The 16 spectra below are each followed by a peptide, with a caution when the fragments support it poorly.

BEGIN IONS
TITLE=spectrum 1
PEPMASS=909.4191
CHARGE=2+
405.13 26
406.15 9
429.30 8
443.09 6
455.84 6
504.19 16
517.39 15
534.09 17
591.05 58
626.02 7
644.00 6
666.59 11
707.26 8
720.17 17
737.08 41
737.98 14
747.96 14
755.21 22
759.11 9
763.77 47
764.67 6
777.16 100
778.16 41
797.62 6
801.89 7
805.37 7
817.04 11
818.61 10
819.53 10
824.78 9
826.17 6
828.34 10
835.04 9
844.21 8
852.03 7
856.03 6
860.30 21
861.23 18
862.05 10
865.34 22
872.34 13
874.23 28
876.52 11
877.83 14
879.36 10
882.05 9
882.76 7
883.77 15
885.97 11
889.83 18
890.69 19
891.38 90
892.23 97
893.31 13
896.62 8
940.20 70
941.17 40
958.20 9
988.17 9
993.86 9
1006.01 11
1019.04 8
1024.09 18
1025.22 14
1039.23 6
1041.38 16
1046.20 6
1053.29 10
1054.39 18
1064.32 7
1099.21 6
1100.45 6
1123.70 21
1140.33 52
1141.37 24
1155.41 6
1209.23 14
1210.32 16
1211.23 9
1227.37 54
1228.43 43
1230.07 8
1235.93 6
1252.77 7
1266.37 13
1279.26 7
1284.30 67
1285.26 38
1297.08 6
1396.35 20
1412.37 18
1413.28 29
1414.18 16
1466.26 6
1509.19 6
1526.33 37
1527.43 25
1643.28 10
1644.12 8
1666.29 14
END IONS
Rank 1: YQNQGSSLYGESVTER
Confidence in the match: 0.99
Identified fragments: 405.13 (y3), 406.15 (y3 13C), 504.19 (y4), 534.09 (b4), 591.05 (b5 or y5), 720.17 (y6), 737.08 (a7), 759.11 (y7-H2O), 763.77 (y14++), 777.16 (y7), 778.16 (y7 13C), 940.20 (y8), 941.17 (y8 13C), 1041.38 (b9), 1053.29 (y9), 1140.33 (y10), 1141.37 (y10 13C), 1210.32 (b11-NH3 or y11-NH3), 1227.37 (y11), 1228.43 (y11 13C), 1266.37 (y12-H2O), 1284.30 (y12), 1285.26 (y12 13C), 1396.35 (b13-NH3), 1412.37 (y13), 1413.28 (b13), 1414.18 (b13 13C), 1526.33 (y14), 1527.43 (y14 13C)

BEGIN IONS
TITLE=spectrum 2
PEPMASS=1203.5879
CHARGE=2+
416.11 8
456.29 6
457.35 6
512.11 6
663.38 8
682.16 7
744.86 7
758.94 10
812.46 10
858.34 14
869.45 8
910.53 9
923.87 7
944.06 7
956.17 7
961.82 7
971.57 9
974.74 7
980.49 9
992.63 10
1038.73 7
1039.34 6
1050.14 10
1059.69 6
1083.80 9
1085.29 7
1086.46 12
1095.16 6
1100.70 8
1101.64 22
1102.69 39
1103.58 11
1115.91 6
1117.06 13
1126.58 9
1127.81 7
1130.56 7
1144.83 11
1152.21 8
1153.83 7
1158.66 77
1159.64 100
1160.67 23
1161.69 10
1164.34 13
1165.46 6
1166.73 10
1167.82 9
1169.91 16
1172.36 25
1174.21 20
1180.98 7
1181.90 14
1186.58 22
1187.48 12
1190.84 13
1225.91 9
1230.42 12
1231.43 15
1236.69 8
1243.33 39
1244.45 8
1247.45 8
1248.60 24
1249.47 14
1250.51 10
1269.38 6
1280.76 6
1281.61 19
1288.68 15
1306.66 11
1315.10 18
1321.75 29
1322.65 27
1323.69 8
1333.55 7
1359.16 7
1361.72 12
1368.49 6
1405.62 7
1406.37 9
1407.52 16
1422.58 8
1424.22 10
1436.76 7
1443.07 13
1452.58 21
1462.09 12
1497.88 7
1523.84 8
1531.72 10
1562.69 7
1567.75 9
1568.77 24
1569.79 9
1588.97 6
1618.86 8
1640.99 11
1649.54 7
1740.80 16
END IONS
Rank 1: GVTFFDTADMYGPFVNEVLVGK
Confidence in the match: 0.90
Identified fragments: 1101.64 (y10), 1158.66 (y11), 1230.42 (b11-H2O), 1248.60 (b11), 1249.47 (b11 13C), 1321.75 (y12), 1322.65 (y12 13C), 1531.72 (b14-H2O), 1567.75 (y14)

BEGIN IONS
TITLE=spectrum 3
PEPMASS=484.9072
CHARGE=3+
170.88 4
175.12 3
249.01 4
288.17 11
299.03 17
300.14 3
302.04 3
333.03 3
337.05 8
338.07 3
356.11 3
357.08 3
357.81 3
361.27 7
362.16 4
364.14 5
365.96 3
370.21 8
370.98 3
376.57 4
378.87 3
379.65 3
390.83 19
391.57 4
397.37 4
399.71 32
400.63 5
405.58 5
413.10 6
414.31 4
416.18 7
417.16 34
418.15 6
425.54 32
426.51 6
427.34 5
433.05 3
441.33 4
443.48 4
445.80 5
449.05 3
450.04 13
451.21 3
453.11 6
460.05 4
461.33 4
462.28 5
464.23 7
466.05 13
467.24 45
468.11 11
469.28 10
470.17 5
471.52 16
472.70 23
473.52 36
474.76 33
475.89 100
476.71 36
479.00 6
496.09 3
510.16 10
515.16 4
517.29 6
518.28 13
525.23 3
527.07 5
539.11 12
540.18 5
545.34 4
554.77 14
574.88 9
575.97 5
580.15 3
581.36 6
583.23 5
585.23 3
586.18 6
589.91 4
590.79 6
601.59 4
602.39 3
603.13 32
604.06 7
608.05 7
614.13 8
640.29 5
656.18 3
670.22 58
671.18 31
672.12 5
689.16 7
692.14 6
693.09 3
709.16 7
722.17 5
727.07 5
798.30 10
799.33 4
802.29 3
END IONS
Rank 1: IHLDENQDAEIR
Confidence in the match: 0.99
Identified fragments: 175.12 (y1), 288.17 (y2), 364.14 (b3), 417.16 (y3), 418.15 (y3 13C), 425.54 (b7++), 510.16 (b9-NH3++ or b9-H2O++), 603.13 (y5), 604.06 (y5 13C), 670.22 (y11++)

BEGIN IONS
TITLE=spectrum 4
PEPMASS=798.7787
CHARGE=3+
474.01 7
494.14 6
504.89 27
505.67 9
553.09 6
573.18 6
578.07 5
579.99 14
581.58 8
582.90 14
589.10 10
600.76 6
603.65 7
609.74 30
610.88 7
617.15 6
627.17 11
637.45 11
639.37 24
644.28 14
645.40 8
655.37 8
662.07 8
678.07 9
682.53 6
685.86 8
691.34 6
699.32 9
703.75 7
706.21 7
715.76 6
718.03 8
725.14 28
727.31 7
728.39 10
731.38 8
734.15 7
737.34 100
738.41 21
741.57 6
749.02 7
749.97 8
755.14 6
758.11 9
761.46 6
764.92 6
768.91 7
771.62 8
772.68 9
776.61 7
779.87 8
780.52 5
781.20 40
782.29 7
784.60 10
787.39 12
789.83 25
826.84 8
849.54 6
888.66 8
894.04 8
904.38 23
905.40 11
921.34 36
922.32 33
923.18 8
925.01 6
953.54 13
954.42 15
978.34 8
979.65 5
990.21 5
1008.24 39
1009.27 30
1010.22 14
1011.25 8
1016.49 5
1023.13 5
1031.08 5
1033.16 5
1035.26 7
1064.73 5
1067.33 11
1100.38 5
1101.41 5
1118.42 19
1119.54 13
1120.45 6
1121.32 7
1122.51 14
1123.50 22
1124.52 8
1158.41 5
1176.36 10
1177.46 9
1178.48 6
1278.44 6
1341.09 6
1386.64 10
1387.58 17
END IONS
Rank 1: LIVLNGPLTPSAPLPSVFQQM(ox)R
Confidence in the match: 0.99
Identified fragments: 578.07 (y4), 589.10 (b12++), 609.74 (y10++), 637.45 (b13++), 725.14 (y5), 737.34 (y13++), 904.38 (b9-NH3), 905.40 (b9-NH3 13C), 921.34 (b9 or y17++), 978.34 (y18++), 1008.24 (y8), 1009.27 (y8 13C), 1121.32 (y9), 1176.36 (b12), 1177.46 (b12 13C), 1386.64 (b14)

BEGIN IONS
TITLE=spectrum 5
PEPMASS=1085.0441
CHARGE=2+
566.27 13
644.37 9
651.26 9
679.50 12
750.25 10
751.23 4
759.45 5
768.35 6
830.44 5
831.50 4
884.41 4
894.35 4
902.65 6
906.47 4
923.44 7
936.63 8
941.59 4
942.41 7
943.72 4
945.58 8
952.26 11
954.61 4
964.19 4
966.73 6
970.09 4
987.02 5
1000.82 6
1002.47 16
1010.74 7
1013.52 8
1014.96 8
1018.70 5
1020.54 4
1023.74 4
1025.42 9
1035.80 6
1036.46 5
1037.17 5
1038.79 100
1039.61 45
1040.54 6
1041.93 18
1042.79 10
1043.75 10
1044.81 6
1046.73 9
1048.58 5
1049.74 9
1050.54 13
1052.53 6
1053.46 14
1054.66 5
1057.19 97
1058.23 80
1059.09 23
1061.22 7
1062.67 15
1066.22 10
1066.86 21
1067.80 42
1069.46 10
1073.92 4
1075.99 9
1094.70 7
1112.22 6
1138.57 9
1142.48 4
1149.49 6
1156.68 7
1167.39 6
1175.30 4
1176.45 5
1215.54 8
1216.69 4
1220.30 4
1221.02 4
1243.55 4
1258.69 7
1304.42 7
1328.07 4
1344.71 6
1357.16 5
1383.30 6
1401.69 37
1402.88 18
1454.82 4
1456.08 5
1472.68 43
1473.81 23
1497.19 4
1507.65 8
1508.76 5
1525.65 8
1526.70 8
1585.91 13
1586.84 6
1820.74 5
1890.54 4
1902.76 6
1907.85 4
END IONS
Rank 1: EHGPYIAGENVTAADLSLSPK
Confidence in the match: 0.99
Identified fragments: 566.27 (b5-H2O), 644.37 (y6), 750.25 (b7-H2O), 751.23 (b7-H2O 13C), 759.45 (y7), 768.35 (b7), 830.44 (y8), 884.41 (y9-NH3), 923.44 (y18++), 952.26 (y19++), 1002.47 (y10), 1020.54 (y20++), 1050.54 (b10-H2O), 1075.99 (precursor-H2O++), 1149.49 (b11-H2O), 1167.39 (b11), 1215.54 (y12), 1216.69 (y12 13C), 1344.71 (y13), 1401.69 (y14), 1402.88 (y14 13C), 1454.82 (y15-H2O), 1472.68 (y15), 1473.81 (y15 13C), 1507.65 (b15-H2O), 1525.65 (b15), 1526.70 (b15 13C), 1585.91 (y16), 1586.84 (y16 13C), 1820.74 (b18-H2O), 1907.85 (b19-H2O)

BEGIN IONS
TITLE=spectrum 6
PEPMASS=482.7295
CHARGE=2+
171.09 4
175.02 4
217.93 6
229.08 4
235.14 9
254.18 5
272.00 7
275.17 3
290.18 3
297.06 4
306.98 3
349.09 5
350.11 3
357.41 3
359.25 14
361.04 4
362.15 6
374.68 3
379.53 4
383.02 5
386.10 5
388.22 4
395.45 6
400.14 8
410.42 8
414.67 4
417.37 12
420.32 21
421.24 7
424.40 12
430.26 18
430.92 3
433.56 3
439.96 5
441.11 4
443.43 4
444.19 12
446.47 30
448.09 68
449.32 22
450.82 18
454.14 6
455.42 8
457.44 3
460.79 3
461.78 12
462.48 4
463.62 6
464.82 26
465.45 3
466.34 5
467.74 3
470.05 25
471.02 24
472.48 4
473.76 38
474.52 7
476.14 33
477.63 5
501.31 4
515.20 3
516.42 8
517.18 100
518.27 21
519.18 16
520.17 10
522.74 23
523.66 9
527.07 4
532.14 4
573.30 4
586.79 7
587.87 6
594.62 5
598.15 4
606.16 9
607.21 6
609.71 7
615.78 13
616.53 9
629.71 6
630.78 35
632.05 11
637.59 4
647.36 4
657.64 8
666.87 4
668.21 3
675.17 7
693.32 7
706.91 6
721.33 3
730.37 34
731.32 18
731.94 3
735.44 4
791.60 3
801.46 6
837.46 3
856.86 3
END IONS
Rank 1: SM(ox)NVASSPR
Confidence in the match: 0.99
Identified fragments: 175.02 (y1), 235.14 (b2), 272.00 (y2), 349.09 (b3), 359.25 (y3), 430.26 (b4-H2O or y8-H2O++), 448.09 (b4), 473.76 (precursor-H2O++), 517.18 (y5), 518.27 (y5 13C), 606.16 (b6), 616.53 (y6), 693.32 (b7), 730.37 (y7), 731.32 (y7 13C)

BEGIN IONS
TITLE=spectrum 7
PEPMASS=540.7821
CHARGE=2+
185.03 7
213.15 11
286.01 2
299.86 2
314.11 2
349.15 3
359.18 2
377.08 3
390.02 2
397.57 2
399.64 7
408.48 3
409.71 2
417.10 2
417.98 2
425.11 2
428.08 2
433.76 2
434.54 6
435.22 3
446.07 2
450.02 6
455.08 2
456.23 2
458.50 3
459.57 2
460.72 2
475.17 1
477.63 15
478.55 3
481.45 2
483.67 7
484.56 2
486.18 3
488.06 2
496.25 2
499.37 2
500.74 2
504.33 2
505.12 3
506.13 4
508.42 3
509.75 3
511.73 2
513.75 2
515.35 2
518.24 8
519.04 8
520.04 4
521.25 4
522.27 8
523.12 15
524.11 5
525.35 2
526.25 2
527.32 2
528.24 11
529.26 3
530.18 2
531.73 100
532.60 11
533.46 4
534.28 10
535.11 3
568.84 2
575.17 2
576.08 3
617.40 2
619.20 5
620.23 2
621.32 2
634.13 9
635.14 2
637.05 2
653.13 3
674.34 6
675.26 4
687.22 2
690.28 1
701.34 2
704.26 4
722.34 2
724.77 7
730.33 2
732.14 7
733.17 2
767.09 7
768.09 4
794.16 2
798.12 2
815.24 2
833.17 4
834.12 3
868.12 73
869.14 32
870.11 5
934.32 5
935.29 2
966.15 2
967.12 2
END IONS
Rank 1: LVTNFETEK
Confidence in the match: 0.99
Identified fragments: 185.03 (a2), 213.15 (b2), 314.11 (b3), 377.08 (y3), 488.06 (y4-H2O), 506.13 (y4), 531.73 (precursor-H2O++), 575.17 (b5), 653.13 (y5), 704.26 (b6), 868.12 (y7), 869.14 (y7 13C), 934.32 (b8), 935.29 (b8 13C)

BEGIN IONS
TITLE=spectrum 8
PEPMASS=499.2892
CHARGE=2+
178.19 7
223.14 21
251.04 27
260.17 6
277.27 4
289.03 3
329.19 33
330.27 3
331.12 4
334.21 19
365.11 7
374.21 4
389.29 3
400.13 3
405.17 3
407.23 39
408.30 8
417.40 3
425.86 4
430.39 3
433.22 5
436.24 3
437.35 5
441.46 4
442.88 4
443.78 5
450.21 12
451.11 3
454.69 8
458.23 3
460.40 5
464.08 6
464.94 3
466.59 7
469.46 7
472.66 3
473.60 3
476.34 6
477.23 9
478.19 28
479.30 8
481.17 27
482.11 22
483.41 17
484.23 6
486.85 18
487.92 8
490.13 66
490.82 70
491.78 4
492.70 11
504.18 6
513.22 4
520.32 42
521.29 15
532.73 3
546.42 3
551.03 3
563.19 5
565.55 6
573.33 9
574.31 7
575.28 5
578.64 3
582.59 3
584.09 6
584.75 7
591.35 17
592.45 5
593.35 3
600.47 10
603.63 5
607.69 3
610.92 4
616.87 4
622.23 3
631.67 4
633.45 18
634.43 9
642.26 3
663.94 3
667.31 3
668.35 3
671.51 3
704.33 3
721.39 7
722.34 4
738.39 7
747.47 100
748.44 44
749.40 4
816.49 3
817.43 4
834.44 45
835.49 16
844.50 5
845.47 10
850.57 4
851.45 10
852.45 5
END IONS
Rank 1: YSNLIFLK
Confidence in the match: 0.99
Identified fragments: 223.14 (a2), 251.04 (b2), 260.17 (y2), 365.11 (b3), 407.23 (y3), 408.30 (y3 13C), 450.21 (a4), 478.19 (b4), 479.30 (b4 13C), 490.13 (precursor-H2O++), 520.32 (y4), 521.29 (y4 13C), 573.33 (b5-H2O), 591.35 (b5), 592.45 (b5 13C), 633.45 (y5), 634.43 (y5 13C), 738.39 (b6), 747.47 (y6), 748.44 (y6 13C), 816.49 (y7-H2O), 817.43 (y7-NH3), 834.44 (y7), 835.49 (y7 13C), 851.45 (b7), 852.45 (b7 13C)

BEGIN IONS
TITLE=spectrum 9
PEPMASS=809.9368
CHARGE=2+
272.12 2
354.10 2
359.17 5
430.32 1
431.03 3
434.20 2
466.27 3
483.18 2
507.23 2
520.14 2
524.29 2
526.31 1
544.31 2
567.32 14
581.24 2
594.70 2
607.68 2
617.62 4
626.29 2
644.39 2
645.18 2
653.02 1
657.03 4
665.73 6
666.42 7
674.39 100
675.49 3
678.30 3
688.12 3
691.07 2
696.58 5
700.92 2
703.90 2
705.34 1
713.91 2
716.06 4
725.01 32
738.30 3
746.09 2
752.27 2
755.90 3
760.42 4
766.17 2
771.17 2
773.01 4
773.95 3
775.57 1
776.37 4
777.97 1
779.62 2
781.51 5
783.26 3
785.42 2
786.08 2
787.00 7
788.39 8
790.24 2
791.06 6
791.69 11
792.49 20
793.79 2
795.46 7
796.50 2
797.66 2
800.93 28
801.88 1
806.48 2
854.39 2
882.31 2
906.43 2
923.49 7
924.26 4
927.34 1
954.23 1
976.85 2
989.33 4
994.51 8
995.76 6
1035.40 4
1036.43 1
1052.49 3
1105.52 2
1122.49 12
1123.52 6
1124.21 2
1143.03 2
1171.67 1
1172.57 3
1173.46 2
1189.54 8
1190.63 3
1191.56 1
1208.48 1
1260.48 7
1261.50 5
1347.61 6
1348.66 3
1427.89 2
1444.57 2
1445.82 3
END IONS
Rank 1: VATPQQAQEVHAAIR
Confidence in the match: 0.99
Identified fragments: 272.12 (b3), 359.17 (y3), 567.32 (y5), 666.42 (y6), 674.39 (y12++), 678.30 (b7-H2O), 725.01 (y13++), 760.42 (y14++), 795.46 (y7), 800.93 (precursor-H2O++), 923.49 (y8), 994.51 (y9), 1035.40 (b10-NH3), 1036.43 (b10-NH3 13C), 1052.49 (b10), 1122.49 (y10), 1123.52 (y10 13C), 1172.57 (b11-NH3), 1173.46 (b11-NH3 13C), 1189.54 (b11), 1190.63 (b11 13C), 1260.48 (b12), 1261.50 (b12 13C), 1347.61 (y12), 1348.66 (y12 13C)

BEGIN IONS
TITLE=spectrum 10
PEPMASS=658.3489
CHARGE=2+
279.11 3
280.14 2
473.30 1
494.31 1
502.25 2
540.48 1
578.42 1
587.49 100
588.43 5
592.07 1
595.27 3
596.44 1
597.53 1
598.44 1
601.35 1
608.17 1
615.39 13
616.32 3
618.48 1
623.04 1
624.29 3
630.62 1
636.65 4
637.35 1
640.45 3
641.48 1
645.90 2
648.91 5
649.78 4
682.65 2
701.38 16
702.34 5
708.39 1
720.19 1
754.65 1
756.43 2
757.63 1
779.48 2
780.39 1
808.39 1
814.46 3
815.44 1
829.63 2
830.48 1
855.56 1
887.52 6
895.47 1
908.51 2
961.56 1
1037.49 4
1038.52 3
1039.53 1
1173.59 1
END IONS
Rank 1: AAPDFLPSLQEK
Confidence in the match: 0.90
Identified fragments: 502.25 (b5), 587.49 (y10++), 615.39 (b6), 616.32 (b6 13C), 701.38 (y6), 702.34 (y6 13C), 814.46 (y7), 815.44 (y7 13C)

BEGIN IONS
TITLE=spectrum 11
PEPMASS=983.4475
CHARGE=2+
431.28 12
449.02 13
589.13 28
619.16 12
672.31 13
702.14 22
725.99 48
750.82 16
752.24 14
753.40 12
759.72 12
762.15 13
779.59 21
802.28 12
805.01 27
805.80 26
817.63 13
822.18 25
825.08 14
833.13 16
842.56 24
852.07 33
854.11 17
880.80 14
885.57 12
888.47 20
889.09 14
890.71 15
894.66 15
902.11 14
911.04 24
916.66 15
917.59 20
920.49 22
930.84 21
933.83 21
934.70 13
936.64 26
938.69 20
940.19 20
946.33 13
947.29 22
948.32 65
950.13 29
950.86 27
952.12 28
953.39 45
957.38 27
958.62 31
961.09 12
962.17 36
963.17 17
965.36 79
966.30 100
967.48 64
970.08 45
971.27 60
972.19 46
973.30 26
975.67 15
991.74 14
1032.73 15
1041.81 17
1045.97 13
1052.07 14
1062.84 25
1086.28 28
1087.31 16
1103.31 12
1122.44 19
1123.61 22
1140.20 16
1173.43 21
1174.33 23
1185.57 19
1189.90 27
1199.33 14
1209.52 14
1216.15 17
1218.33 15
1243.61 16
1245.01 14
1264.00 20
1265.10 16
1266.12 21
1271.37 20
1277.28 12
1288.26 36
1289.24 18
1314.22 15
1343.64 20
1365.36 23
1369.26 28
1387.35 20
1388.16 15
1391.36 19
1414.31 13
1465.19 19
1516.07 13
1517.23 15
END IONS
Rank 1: TYGQEVDSDGPDLSAHFK
Confidence in the match: 0.90
Identified fragments: 589.13 (y5), 702.14 (y6), 971.27 (y9), 972.19 (y9 13C), 1086.28 (y10), 1087.31 (y10 13C), 1173.43 (y11), 1288.26 (y12), 1289.24 (y12 13C), 1387.35 (y13), 1388.16 (y13 13C)

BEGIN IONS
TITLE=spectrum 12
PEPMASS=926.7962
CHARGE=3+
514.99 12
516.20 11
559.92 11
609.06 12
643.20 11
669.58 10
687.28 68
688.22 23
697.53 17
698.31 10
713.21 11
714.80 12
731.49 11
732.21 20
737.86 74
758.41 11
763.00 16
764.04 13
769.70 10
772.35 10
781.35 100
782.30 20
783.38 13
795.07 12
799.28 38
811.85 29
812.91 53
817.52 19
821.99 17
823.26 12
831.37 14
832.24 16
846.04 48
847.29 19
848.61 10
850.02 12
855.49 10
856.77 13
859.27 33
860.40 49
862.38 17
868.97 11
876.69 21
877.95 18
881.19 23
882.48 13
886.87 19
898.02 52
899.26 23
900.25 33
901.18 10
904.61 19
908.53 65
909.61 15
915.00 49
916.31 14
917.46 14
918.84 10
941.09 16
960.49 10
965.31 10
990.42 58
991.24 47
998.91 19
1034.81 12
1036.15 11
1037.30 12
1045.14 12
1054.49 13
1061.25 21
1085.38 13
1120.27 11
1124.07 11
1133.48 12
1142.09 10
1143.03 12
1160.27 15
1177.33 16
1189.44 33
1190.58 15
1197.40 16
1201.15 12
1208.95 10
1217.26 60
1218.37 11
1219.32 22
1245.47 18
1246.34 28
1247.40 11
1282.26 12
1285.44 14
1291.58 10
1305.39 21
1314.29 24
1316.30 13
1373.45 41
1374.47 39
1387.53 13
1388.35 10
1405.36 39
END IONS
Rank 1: ATDLNQGVVYGVSTPETSLDSELINR
Confidence in the match: 0.99
Identified fragments: 514.99 (y4 or b5), 687.28 (y12++), 737.86 (y13++), 781.35 (y14++), 799.28 (b8), 846.04 (y7), 859.27 (y16++), 898.02 (b9), 990.42 (y18++), 1061.25 (b10), 1189.44 (y22++), 1217.26 (b12), 1218.37 (b12 13C), 1245.47 (b24++), 1373.45 (y12), 1374.47 (y12 13C), 1405.36 (b14)

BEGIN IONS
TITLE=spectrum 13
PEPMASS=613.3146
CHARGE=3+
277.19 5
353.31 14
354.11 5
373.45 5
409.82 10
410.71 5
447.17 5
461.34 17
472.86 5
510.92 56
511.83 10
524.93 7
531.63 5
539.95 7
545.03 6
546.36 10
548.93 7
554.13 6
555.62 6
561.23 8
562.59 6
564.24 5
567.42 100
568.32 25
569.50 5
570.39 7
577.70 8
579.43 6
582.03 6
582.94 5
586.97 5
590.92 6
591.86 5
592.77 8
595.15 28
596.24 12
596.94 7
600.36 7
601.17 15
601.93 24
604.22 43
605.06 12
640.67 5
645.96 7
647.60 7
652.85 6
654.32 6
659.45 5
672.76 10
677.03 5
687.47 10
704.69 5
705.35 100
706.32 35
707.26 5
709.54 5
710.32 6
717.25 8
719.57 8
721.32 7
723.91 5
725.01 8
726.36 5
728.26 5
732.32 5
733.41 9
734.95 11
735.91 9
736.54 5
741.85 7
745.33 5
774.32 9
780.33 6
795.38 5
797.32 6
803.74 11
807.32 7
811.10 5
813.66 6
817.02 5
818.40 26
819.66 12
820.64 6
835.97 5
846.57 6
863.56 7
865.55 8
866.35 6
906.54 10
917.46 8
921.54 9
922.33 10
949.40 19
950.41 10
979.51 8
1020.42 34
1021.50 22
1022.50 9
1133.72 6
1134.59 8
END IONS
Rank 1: WAM(ox)LGAAGFVIPEAFNK
Confidence in the match: 0.60
Could also be: WAM(ox)LGAAGFVLPEAFNK (0.30)
These differ only by I and L, which have the same mass.
Identified fragments under the best match: 353.31 (y6++), 409.82 (y7++), 461.34 (b9++), 510.92 (b10++), 567.42 (b11++), 596.94 (y11++), 705.35 (y6), 706.32 (y6 13C), 717.25 (b7), 774.32 (b8), 818.40 (y7), 917.46 (y8), 921.54 (b9), 1020.42 (b10), 1021.50 (b10 13C)

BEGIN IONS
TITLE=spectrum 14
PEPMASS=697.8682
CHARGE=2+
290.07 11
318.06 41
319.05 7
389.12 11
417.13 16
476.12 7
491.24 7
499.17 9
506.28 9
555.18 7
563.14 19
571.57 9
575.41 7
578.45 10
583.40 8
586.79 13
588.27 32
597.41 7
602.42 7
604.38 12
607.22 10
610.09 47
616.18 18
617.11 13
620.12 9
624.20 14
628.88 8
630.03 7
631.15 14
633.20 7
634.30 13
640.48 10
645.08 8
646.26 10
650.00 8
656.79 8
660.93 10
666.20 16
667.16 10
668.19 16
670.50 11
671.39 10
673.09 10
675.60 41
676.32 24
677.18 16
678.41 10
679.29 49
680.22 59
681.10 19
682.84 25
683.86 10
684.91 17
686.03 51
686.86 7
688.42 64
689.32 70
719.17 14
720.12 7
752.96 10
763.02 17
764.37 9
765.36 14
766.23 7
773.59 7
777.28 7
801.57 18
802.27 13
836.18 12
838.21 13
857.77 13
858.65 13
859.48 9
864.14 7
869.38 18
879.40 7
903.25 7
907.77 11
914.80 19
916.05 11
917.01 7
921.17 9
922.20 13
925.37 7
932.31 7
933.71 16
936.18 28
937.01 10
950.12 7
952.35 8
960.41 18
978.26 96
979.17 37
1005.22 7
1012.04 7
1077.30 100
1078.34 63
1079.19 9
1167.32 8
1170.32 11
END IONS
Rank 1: M(ox)GIVGGTSISSTLR
Confidence in the match: 0.99
Identified fragments: 290.07 (a3), 318.06 (b3), 389.12 (y3), 417.13 (b4), 476.12 (y4), 563.14 (y5), 624.20 (y13++), 676.32 (y6), 688.42 (precursor-H2O++), 719.17 (b8), 720.12 (b8 13C), 864.14 (y8), 903.25 (y9-H2O), 921.17 (y9), 978.26 (y10), 979.17 (y10 13C), 1077.30 (y11), 1078.34 (y11 13C)

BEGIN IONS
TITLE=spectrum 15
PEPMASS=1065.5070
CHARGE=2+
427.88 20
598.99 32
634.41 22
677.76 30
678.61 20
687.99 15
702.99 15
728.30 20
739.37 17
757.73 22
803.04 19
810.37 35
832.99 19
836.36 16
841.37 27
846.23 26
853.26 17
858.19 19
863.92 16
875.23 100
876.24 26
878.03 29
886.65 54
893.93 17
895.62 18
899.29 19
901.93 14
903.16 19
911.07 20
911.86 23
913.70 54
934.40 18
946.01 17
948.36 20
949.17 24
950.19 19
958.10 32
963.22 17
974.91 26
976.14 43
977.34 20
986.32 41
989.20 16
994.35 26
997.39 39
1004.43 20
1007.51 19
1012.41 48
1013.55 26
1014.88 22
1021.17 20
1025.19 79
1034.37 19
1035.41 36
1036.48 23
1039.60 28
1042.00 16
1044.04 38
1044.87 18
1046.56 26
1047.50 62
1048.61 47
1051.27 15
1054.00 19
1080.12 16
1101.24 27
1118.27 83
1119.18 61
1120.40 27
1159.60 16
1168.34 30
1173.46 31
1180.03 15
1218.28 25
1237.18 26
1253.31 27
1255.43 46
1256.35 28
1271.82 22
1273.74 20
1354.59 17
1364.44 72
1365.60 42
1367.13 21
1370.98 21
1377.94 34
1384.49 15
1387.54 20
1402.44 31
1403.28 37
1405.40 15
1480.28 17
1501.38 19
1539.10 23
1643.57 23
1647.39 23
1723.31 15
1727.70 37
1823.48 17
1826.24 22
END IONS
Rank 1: SLSYDSLFVNEM(ox)PQVVANT
Confidence in the match: 0.90
Identified fragments: 728.30 (y7), 858.19 (y8-NH3), 875.23 (y8), 876.24 (y8 13C), 994.35 (b9-H2O), 1004.43 (y9), 1012.41 (b9), 1013.55 (b9 13C), 1118.27 (y10), 1119.18 (y10 13C), 1255.43 (b11), 1256.35 (b11 13C), 1364.44 (y12), 1365.60 (y12 13C), 1384.49 (b12-H2O), 1402.44 (b12)

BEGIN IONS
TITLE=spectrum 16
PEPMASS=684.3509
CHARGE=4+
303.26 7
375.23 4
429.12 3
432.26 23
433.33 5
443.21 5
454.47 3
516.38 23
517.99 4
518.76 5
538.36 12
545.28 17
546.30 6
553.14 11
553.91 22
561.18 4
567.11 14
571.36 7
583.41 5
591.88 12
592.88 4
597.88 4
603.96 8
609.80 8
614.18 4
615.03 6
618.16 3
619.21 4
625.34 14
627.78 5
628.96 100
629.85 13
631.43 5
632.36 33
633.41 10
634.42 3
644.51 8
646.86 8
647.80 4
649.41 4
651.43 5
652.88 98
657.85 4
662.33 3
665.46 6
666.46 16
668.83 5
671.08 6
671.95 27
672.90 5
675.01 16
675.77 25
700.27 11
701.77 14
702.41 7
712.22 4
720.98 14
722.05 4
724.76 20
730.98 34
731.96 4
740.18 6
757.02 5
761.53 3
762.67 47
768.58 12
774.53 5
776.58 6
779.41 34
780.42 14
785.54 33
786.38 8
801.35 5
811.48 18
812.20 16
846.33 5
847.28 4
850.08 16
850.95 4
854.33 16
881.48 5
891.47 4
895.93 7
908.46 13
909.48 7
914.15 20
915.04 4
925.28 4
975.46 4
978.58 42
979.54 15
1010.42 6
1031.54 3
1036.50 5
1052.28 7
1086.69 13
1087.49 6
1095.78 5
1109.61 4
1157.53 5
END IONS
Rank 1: RPILVHSEVPQPSEEQEFSLEQR
Confidence in the match: 0.99
Identified fragments: 303.26 (y2), 432.26 (y3), 433.33 (y3 13C), 516.38 (b9++), 545.28 (y4), 546.30 (y4 13C), 567.11 (b15+++), 609.80 (b16+++), 628.96 (b11++), 632.36 (y5), 633.41 (y5 13C), 652.88 (b17+++), 720.98 (b13++), 730.98 (b19+++ or y12-H2O++), 768.58 (b20+++), 779.41 (y6), 780.42 (y6 13C), 785.54 (b14++), 850.08 (b15++), 854.33 (b22+++ or y22-H2O+++), 908.46 (y7), 909.48 (y7 13C), 914.15 (b16++), 978.58 (b17++), 1031.54 (b9), 1036.50 (y8), 1086.69 (b19-H2O++)

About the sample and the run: Sample organism: Ceratopteris richardii. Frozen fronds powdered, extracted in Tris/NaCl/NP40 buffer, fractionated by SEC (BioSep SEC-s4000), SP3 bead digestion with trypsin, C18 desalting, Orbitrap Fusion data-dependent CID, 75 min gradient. The peptides result from digestion with trypsin. Which instrument? Orbitrap Fusion. Fragment m/z values are accurate only to about 0.5.